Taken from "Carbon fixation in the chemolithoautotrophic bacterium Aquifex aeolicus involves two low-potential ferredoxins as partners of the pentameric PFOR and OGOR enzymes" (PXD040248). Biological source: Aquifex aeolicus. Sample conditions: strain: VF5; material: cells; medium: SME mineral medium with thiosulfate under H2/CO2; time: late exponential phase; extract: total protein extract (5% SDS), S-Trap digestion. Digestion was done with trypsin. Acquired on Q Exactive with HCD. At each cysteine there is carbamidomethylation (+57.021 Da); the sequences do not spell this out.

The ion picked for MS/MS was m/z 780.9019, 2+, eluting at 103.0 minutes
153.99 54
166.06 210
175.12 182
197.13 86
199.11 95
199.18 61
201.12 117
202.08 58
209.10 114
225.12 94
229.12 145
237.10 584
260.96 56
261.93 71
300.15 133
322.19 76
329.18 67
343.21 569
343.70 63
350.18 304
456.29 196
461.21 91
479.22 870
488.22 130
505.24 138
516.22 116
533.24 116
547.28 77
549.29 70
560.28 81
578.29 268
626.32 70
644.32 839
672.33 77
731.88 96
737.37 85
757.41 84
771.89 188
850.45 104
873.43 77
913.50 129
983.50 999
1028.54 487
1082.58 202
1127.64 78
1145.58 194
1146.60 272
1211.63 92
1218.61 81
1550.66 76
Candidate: [Formyl]-HALEVPELPPSTDK (prob. 90%)
Mods: formylation on the N-terminus; Chemical formula: C69H109N17O24; Protein: Cytochrome c peroxidase (cpx, O66533); Taxon: Aquifex aeolicus; Observed mass: 1559.789 Da; Residues whose order the peaks leave open: P6-E7, P10-K14
Annotation:
166.06,b1
197.13,int(VP)
201.12,int(EV-28)
209.10,a2
229.12,int(EV)
237.10,b2
322.19,a3
350.18,b3
461.21,b4-18
479.22,b4
547.28,y5
560.28,b5-18
578.29,b5
626.32,y6-18
644.32,y6
757.41,y7
771.89,prec-18^2
983.50,y9
1082.58,y10
1211.63,y11